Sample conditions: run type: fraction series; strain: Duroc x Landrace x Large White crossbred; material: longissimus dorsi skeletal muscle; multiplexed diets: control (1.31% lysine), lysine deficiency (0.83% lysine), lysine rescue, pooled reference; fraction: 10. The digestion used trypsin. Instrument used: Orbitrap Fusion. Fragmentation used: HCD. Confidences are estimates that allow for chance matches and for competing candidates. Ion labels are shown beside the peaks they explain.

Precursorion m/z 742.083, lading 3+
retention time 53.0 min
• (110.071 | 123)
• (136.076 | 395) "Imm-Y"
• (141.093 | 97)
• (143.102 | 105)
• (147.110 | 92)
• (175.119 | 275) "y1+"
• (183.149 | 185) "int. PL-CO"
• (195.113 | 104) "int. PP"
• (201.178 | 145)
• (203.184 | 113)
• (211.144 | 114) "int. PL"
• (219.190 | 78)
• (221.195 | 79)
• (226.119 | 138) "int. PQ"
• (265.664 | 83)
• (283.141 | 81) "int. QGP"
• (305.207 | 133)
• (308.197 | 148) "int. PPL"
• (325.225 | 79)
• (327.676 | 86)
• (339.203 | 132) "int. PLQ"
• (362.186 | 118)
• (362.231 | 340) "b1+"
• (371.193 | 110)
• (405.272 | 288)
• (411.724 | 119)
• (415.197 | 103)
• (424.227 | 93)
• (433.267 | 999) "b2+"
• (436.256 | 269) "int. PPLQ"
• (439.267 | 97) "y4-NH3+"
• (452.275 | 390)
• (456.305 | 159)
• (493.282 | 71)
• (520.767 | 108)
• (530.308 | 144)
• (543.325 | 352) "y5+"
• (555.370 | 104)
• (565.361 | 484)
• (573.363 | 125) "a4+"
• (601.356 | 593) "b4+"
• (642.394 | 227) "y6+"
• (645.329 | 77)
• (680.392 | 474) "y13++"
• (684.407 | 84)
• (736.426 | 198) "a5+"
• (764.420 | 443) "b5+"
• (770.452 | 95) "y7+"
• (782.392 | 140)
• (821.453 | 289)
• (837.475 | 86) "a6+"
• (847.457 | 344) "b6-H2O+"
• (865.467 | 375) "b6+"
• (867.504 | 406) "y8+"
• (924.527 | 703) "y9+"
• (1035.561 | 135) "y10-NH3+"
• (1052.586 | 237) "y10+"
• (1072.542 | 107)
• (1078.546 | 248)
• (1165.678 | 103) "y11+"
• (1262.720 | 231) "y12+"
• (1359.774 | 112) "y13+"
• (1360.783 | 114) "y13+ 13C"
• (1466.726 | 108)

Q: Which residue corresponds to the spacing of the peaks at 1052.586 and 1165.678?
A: The gap amounts to 113.092; the matching residue is leucine or isoleucine (L/I) at residue mass 113.084.

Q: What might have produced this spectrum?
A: (itraq8)-GAPAYTPPLQGPQVSPLAR, probability 0.99